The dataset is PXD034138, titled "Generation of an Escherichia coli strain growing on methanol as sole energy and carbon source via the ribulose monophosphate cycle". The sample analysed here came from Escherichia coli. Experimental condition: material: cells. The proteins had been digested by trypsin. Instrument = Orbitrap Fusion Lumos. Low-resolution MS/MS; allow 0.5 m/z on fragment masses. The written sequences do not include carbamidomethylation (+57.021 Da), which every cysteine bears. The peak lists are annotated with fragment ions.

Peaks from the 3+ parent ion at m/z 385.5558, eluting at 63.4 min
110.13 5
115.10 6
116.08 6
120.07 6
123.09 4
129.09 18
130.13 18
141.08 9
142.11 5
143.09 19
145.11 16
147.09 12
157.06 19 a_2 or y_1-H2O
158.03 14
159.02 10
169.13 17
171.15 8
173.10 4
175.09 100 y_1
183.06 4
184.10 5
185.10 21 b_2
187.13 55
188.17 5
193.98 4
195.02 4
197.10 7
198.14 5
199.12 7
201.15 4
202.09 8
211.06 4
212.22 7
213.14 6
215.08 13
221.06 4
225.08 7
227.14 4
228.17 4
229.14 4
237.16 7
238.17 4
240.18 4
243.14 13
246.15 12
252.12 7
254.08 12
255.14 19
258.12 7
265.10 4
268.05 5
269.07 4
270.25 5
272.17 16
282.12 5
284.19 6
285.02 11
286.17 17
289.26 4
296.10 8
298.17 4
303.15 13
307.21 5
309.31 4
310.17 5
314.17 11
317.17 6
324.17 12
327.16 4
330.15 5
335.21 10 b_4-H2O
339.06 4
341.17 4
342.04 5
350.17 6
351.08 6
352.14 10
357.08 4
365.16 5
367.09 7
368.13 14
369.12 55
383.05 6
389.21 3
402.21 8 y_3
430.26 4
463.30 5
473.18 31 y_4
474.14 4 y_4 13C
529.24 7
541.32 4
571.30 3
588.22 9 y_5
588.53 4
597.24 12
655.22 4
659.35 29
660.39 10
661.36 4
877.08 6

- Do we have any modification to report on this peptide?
  None to report.

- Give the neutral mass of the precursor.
  Neutral mass: 1153.646 Da; formula: (m/z − 1.00728) × 3.

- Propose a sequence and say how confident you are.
  #1 LAAPITDAQVR, 85%